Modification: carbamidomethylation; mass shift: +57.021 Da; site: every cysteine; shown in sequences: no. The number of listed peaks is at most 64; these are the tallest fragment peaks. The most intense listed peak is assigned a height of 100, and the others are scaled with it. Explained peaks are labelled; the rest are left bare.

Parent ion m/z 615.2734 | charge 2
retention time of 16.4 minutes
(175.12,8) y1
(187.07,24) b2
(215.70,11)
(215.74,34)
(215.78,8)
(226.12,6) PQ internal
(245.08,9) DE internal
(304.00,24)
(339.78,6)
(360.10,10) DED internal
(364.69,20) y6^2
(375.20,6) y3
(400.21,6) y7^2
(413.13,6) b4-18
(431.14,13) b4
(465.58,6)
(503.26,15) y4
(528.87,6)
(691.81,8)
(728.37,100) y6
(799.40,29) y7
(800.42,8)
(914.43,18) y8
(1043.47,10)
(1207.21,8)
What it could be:
#1 ADEDAPQQAER	99%
Modifications: none | Precursor mass error: +0.2 ppm | Measured neutral mass: 1228.532 Da | Residues the ladder does not order: A1-D2, P6-Q7, A9-E10

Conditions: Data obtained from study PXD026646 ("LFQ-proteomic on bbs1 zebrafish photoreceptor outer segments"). The sample was obtained from Danio rerio. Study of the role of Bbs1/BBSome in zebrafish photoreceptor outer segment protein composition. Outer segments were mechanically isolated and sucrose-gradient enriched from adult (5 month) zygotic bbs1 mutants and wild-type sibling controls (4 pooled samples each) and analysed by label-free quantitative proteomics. Sample conditions: material: photoreceptor outer segments (retina); genotype: bbs1 knockout; time: adult, 5 months; extract: sucrose gradient enriched outer segments. Cleavage enzyme: trypsin. Instrument and fragmentation method: Q Exactive HF, HCD.